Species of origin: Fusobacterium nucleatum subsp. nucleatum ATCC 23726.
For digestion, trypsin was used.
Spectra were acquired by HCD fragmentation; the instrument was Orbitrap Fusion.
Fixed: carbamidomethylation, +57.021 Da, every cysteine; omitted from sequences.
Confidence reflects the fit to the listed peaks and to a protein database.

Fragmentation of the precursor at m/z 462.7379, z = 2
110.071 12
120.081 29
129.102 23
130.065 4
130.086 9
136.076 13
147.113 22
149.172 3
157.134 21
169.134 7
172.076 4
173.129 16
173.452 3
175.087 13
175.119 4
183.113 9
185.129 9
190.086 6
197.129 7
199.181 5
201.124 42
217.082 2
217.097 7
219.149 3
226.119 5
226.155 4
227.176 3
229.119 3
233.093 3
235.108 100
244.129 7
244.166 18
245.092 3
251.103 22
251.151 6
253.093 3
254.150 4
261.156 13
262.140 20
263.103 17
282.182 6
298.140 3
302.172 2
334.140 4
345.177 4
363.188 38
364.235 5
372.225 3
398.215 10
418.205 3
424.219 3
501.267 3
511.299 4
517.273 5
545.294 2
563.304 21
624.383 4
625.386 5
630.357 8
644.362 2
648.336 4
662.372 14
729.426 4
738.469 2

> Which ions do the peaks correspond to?
147.113 → y(1)
262.140 → y(2)
363.188 → y(3)
563.304 → y(5)
662.372 → y(6)
263.103 → b(2)
129.102 → y(1)-H2O
130.086 → y(1)-NH3
244.129 → y(2)-H2O
345.177 → y(3)-H2O
545.294 → y(5)-H2O
644.362 → y(6)-H2O
245.092 → b(2)-H2O
235.108 → a(2)
173.129 → internal VT-CO
183.113 → internal VT-H2O
201.124 → internal VT
217.082 → internal TD
302.172 → internal TVT
120.081 → imm(F)

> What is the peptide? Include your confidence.
DFVTVTDK [0.98]